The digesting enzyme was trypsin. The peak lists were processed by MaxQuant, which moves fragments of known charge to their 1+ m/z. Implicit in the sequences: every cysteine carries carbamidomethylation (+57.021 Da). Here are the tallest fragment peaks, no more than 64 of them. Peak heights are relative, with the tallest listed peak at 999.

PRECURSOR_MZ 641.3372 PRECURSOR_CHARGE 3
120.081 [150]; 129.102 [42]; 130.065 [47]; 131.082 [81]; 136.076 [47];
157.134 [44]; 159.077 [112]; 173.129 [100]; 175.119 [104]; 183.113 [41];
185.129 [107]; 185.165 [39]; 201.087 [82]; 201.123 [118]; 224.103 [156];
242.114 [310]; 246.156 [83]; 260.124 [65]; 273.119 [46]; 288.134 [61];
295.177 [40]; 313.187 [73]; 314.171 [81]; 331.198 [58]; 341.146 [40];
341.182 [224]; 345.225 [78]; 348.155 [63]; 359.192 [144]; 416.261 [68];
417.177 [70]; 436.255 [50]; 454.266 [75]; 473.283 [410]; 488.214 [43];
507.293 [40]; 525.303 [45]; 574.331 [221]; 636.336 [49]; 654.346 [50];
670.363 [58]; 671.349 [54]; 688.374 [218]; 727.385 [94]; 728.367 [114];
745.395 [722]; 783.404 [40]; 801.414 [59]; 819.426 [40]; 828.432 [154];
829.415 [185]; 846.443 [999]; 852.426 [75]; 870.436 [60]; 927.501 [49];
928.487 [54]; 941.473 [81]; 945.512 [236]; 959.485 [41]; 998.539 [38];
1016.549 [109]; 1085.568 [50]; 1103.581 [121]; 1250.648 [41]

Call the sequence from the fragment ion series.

The neutral mass of the precursor (m/z 641.3372, 3+) is 1920.990 Da.

Stepping through the y ions from the C-terminus, beginning from water plus a proton (19.018):
y1 175.119: +156.101 = R
y2 246.156: +71.037 = A
y3 345.225: +99.069 = V
y4 416.261: +71.036 = A
y5 473.283: +57.022 = G
y6 574.331: +101.048 = T
y7 688.374: +114.043 = N
y8 745.395: +57.021 = G
y9 846.443: +101.048 = T
y10 945.512: +99.069 = V
y11 1016.549: +71.037 = A
y12 1103.581: +87.032 = S
y13 1250.648: +147.067 = F
Step from the final y ion to the whole peptide (MH+): 671.35 = residues left unassigned

b series, N-terminal end first, starting from the mass of a proton (1.007):
b2 159.077: +158.070 = a gap consistent with A + S, or G + T
b3 260.124: +101.047 = T
b4 359.192: +99.068 = V
b? 819.426: +460.234 = residues left unassigned

From b 359.192, y 1250.648 and the neutral mass: 313.16 = residues left unassigned

Combined: (158.070 Da)TV(313.16 Da)FSAVTGNTGAVAR. These steps give only the mass of each gap.

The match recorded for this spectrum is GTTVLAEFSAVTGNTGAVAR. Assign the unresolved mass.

The gap of 158.070 is GT, calculated 158.069.
The gap of 313.16 is LAE, calculated 313.164.
Whole peptide: calculated 1920.991 Da, measured 1920.990.

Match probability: 99%
Peak annotations: Imm-F at 120.08, a2 at 131.08, int(LA-CO) at 157.13, b2 at 159.08, int(TV-CO) at 173.13, y1 at 175.12, int(TV-H2O) at 183.11, int(LA) at 185.13, int(AE) at 201.09, int(TV) at 201.12, b3-H2O at 242.11, y2 at 246.16, b3 at 260.12, int(TGN) at 273.12, int(LAE) at 314.17, a4 at 331.20, b4-H2O at 341.18, y3 at 345.23, int(AEF) at 348.16, b4 at 359.19, y4 at 416.26, b5-H2O at 454.27, y5 at 473.28, b6-H2O at 525.30, y6 at 574.33, b7-H2O at 654.35, y7-H2O at 670.36, y7-NH3 at 671.35, y7 at 688.37, y8-H2O at 727.39, y8-NH3 at 728.37, y8 at 745.40, b8-H2O at 801.41, b8 at 819.43, y9-H2O at 828.43, y9-NH3 at 829.42, y9 at 846.44, y10-H2O at 927.50, y10-NH3 at 928.49, y10 at 945.51, b10-H2O at 959.49, y11-H2O at 998.54, y11 at 1016.55, y12-H2O at 1085.57, y12 at 1103.58, y13 at 1250.65